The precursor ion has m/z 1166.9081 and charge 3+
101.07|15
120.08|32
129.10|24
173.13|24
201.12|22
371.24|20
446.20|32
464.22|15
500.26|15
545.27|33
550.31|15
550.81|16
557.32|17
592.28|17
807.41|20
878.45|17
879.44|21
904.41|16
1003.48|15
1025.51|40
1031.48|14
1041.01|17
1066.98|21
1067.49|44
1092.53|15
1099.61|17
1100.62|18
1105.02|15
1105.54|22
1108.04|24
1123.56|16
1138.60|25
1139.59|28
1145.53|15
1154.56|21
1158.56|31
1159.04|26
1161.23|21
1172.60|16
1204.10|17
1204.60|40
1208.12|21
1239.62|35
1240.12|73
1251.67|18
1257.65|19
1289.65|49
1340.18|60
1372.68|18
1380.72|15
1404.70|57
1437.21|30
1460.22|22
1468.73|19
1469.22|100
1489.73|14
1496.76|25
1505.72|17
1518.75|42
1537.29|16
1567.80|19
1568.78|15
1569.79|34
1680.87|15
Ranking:
- AGSFTVEETVAVVETAEGEKEIMM(ox)MQKWPVR [outside chance, 35%]
- AGSFTVEETVAVVETAEGEKEIM(ox)MMQKWPVR [outside chance, 30%]
- AGSFTVEETVAVVETAEGEKEIMMM(ox)QKWPVR [outside chance, 25%]
Precursor neutral mass: 3497.702 Da
Marked peaks (first sequence): a2+ (101.07) | immonium F (120.08) | y3+ (371.24) | b5-H2O+ (446.20) | b5+ (464.22) | b6-H2O+ (545.27) | y4+ (557.32) | b9-H2O+ (904.41) | b10-H2O+ (1003.48) | y17-H2O++ (1031.48) | b11+ (1092.53) | y18++ (1105.02) | y19++ (1154.56) | precursor-NH3+++ (1161.23) | y20++ (1204.10) | b23++ (1204.60) | y21++ (1239.62) | y21++ 13C (1240.12) | y25-NH3++ (1460.22) | y25++ (1468.73) | y27++ (1568.78)

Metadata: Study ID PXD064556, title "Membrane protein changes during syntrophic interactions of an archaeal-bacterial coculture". Species listed for the study: Nitratidesulfovibrio vulgaris str. Hildenborough and Methanococcus maripaludis S2. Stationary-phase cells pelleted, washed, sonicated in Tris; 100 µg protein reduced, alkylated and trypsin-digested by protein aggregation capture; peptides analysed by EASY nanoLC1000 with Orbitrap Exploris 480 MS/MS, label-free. Sample conditions: treatment: monoculture; material: whole cells; medium: CCMA medium, anaerobic, 37 °C; time: stationary phase. Digested with trypsin. Acquired on Orbitrap Exploris 480 with HCD.